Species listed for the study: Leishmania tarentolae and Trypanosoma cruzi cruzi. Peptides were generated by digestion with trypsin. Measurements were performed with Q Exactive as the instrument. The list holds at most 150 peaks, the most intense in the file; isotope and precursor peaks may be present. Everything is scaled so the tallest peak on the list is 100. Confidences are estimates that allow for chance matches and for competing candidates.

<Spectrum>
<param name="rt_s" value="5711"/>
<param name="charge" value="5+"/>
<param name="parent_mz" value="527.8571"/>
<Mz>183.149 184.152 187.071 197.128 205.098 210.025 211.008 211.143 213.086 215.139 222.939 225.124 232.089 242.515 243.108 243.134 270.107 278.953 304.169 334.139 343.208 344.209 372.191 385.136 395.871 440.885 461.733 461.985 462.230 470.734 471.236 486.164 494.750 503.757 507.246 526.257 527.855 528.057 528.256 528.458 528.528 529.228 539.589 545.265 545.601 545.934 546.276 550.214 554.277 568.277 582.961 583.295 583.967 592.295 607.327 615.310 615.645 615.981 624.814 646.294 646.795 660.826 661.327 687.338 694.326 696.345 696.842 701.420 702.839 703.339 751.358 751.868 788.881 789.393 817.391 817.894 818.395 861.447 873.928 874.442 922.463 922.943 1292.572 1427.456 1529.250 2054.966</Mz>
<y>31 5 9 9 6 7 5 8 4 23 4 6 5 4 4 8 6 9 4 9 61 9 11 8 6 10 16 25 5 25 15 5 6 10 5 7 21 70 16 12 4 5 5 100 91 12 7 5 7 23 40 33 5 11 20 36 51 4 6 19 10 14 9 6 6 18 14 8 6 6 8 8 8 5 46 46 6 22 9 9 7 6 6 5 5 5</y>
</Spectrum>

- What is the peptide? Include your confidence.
  ELFGETDPLGGQAHKDYYRDPAR 0.99

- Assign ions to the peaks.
  int PL-CO at 183.149; int PL-CO 13C at 184.152; int GE at 187.071; int FG at 205.098; int PL at 211.143; int DP at 213.086; a2+ at 215.139; b2-H2O+ at 225.124; int GGQ at 243.108; b2+ at 243.134; int FGE at 334.139; y3+ at 343.208; y3+ 13C at 344.209; b3-H2O+ at 372.191; y10+++ at 440.885; y7-H2O++ at 461.733; y7++ at 470.734; y7++ 13C at 471.236; y12+++ at 507.246; precursor^5 at 527.855; y14+++ at 545.265; y14+++ 13C at 545.601; y14+++ 13C2 at 545.934; y15+++ at 582.961; y15+++ 13C at 583.295; y9++ at 592.295; y16+++ at 615.310; y16+++ 13C at 615.645; y16+++ 13C2 at 615.981; y10++ at 660.826; y10++ 13C at 661.327; y18+++ at 687.338; y11++ at 696.345; y11++ 13C at 696.842; y12-H2O++ at 751.358; y13++ at 788.881; y14++ at 817.391; y14++ 13C at 817.894; y14++ 13C2 at 818.395; y15++ at 873.928; y16++ at 922.463